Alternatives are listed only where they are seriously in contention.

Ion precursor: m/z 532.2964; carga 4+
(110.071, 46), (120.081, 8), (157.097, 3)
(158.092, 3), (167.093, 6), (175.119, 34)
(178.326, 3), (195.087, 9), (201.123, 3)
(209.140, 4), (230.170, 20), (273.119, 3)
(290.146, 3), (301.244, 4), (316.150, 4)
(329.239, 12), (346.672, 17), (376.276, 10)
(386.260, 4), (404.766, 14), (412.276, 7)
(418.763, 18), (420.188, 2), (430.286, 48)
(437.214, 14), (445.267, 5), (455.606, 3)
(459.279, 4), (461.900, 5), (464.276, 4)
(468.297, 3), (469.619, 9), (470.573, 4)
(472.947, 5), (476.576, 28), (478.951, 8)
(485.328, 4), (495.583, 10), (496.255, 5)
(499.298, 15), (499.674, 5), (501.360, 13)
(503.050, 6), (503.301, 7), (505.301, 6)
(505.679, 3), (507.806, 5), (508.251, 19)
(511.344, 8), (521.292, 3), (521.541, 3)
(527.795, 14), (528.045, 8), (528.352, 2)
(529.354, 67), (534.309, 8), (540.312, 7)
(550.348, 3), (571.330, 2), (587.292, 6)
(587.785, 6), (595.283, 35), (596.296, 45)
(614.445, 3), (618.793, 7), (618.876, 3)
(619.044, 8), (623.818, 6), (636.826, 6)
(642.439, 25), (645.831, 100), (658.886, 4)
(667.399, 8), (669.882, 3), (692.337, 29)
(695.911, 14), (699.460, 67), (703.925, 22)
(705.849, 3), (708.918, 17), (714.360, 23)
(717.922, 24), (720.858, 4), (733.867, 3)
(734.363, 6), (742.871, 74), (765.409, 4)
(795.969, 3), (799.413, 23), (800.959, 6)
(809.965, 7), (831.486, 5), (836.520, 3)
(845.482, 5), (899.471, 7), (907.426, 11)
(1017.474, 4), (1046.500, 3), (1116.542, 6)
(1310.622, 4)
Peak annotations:
175.119: y1 +R
290.146: y2 +D
437.214: y3 +F
508.251: y4 +A
595.283: y5 +S
692.337: y6 +P
346.672: y6++
907.426: y9 +GGT
596.296: y11++ +QR
645.831: y12++ +V
714.360: y13++ +H
476.576: y13+++
742.871: y14++ +G
495.583: y14+++
799.413: y15++ +L
899.471: y17++ +TV
329.239: b1 +(tmt)-V
430.286: b2 +T
529.354: b3 +V
642.439: b4 +L
699.460: b5 +G
836.520: b6 +H
418.763: b6++
468.297: b7++ +V
667.399: b11++
445.267: b11+++
717.922: b12++ +T
478.951: b12+++
809.965: b14++ +PS
540.312: b14+++
845.482: b15++ +A
158.092: y1-NH3
273.119: y2-NH3
420.188: y3-NH3
1046.500: y10-NH3
587.292: y11-H2O++
587.785: y11-NH3++
636.826: y12-H2O++
705.849: y13-NH3++
733.867: y14-H2O++
734.363: y14-NH3++
412.276: b2-H2O
511.344: b3-H2O
658.886: b11-NH3++
708.918: b12-H2O++
800.959: b14-H2O++
301.244: a1
501.360: a3
614.445: a4
527.795: precursor-H2O++++
528.045: precursor-NH3++++
167.093: internal GH-CO
195.087: internal GH
201.123: internal TV
521.292: internal HVQR
110.071: imm(H)
120.081: imm(F)
230.170: whole tag
Top candidate: (tmt)-VTVLGHVQRGGTPSAFDR, probability 99%
Error: -1.4 ppm; Matched intensity: 81%; Bond coverage: 15 of 17; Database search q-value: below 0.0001; Stretches of unproven order: Q8-R9

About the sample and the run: Taxon: Mus musculus. Experimental condition: strain: C57BL/6J; material: quadriceps muscle; extract: TiO2 phosphopeptide enrichment (acetyl-lysine flow-through); sex: female; mixed groups: young, aged, aged + Corylin, pooled reference. Proteolysis was carried out with trypsin. Spectra were acquired on Orbitrap Fusion Lumos.